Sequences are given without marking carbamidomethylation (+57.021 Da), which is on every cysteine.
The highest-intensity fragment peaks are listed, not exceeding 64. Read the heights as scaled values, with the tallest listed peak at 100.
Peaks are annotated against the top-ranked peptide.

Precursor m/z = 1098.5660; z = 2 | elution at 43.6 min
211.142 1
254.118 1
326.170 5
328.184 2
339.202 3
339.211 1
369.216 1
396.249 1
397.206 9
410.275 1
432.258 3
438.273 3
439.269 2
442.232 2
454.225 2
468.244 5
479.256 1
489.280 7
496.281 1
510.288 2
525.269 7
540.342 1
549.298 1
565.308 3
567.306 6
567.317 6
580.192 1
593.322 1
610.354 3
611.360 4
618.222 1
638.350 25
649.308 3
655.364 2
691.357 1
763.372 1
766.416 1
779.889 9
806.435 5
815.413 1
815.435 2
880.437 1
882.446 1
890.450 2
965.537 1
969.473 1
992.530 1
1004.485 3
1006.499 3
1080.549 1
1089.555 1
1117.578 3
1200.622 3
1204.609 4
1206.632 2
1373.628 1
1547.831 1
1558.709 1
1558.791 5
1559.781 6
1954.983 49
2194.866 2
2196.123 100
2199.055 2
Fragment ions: 211.142: internal-IP; 326.170: internal-PVE; 339.202: b4; 397.206: internal-PVEA; 410.275: a5; 432.258: y4; 438.273: b5; 489.280: y5; 549.298: b6-H2O; 567.317: b6; 610.354: a7; 638.350: b7; 649.308: y6; 779.889: y14^2+; 806.435: b9; 815.413: y15^2+; 890.450: y8; 969.473: y18-NH3^2+; 992.530: b10; 1004.485: y9; 1089.555: precursor-H2O^2+; 1117.578: y10; 1204.609: y11; 1547.831: b15; 1558.791: y14; 1954.983: y18; 2196.123: precursor
Peptide call: AGIPVEAPAWSLNQLCGSGLR
Chance of being right: 99%
Also possible: none found
Modified residues: only the fixed ones
Theoretical neutral mass: 2195.1157 Da
Mass error: +0.8 ppm
Intensity explained: 77%
Cleavages seen: 13 of 20
Measured neutral mass: 2195.117 Da
Residues the ladder does not order: A1-I3, P8-A9, Q14-L15, S18-R21

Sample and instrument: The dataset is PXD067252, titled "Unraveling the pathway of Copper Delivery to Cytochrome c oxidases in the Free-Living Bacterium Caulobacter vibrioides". Taxon: Caulobacter vibrioides NA1000. Sample details: strain: NA1000; material: whole cells. The proteins underwent trypsin digestion. Instrument | timsTOF Pro.